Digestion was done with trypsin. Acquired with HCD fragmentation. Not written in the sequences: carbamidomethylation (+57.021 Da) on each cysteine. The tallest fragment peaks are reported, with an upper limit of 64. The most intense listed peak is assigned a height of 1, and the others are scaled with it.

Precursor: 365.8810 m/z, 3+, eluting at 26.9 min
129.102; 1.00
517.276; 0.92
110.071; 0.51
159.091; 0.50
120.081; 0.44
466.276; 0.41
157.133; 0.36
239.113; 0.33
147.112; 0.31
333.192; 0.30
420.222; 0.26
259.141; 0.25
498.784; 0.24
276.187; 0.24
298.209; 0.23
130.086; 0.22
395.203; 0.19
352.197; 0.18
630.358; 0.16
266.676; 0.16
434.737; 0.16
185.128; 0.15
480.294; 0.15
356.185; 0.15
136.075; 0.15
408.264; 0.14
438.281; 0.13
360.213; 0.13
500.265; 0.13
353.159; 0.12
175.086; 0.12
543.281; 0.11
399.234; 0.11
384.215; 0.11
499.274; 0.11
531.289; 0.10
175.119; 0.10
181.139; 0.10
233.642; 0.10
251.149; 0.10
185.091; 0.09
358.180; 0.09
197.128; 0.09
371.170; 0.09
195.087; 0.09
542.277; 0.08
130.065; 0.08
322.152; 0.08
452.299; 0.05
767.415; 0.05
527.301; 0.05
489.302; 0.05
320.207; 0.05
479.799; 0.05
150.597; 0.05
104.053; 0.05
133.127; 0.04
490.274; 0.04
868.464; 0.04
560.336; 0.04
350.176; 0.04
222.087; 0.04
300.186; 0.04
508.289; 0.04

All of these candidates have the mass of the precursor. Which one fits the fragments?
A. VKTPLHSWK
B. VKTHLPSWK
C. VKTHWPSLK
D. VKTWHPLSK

Best fit: B
b and y ions with a match: 8 for A, 13 for B, 9 for C and 6 for D.

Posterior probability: 99%
Interpreted peaks:
  147.112 y1
  333.192 y2
  420.222 y3
  517.276 y4
  259.141 y4(2+)
  630.358 y5
  767.415 y6
  384.215 y6(2+)
  868.464 y7
  434.737 y7(2+)
  498.784 y8(2+)
  466.276 b4
  233.642 b4(2+)
  129.102 y1-H2O
  130.086 y1-NH3
  490.274 y8-NH3(2+)
  438.281 a4
  185.091 internal PS
  239.113 internal TH
  251.149 internal HL
  352.197 internal THL
  353.159 internal PSW-H2O
  371.170 internal PSW
  480.294 internal KTHL
  110.071 imm(H)
  159.091 imm(W)